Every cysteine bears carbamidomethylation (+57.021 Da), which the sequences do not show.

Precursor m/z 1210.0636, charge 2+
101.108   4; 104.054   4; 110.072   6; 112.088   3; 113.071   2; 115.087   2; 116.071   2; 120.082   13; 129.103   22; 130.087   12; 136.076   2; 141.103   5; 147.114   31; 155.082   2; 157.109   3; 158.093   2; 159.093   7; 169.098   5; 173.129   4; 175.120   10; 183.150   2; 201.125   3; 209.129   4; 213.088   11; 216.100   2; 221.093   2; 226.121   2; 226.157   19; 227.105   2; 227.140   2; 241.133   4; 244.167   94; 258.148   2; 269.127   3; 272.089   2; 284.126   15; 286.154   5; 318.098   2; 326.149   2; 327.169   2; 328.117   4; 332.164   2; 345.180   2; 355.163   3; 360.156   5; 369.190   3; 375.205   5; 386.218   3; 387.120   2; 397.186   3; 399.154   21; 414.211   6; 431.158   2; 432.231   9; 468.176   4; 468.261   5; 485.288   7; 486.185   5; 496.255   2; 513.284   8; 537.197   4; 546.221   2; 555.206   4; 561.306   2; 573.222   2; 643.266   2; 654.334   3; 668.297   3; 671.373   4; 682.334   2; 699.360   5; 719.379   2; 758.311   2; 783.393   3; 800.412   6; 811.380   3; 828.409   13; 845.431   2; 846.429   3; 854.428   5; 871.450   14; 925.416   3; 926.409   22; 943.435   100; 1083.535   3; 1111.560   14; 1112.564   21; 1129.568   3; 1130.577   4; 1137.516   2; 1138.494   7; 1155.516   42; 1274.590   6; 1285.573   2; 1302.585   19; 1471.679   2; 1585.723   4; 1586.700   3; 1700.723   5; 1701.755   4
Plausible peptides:
- REGAVWEDPDFPADDSSIGMPK [99%]
Mods: none | Formula: C105H155N27O37S | Calculated mass: 2418.0798 Da | Precursor mass error: +13.6 ppm | Bonds covered: 14 of 21 | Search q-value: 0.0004 | Measured neutral mass: 2418.113 Da
Annotated peaks:
101.108	immonium K
104.054	immonium M
112.088	immonium R-NH3
120.082	immonium F
129.103	y1-H2O
130.087	y1-NH3
141.103	internal PA-CO
147.114	y1
159.093	immonium W
169.098	internal PA
173.129	internal SI-CO
201.125	internal SI
213.088	internal DP
226.157	y2-H2O
227.140	y2-NH3
244.167	y2
258.148	internal SIG
269.127	b2-NH3
284.126	internal PAD
286.154	b2
318.098	internal DDS
326.149	b3-NH3
328.117	internal DPD
345.180	internal SSIG
360.156	internal PDF
375.205	y3
386.218	a4
397.186	b4-NH3
399.154	internal PADD
414.211	b4
431.158	internal WED
432.231	y4
485.288	a5
486.185	internal PADDS
496.255	b5-NH3
513.284	b5
573.222	internal PADDSS
682.334	b6-NH3
699.360	b6
719.379	y7
800.412	a7
811.380	b7-NH3
828.409	b7
925.416	b8-H2O
926.409	b8-NH3
943.435	b8
1137.516	b10-H2O
1138.494	b10-NH3
1155.516	b10
1274.590	a11
1285.573	b11-NH3
1302.585	b11
1585.723	b14
1700.723	b15

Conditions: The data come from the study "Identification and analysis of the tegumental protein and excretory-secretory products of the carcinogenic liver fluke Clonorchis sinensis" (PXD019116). Species listed for the study: Rattus norvegicus and Clonorchis sinensis. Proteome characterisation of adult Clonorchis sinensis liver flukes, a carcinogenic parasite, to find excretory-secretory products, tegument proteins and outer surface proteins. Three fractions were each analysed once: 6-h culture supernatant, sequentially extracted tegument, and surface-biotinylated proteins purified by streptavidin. Conditions of this sample: time: adult stage. Proteolysis: trypsin. Source instrument: LTQ Orbitrap Elite.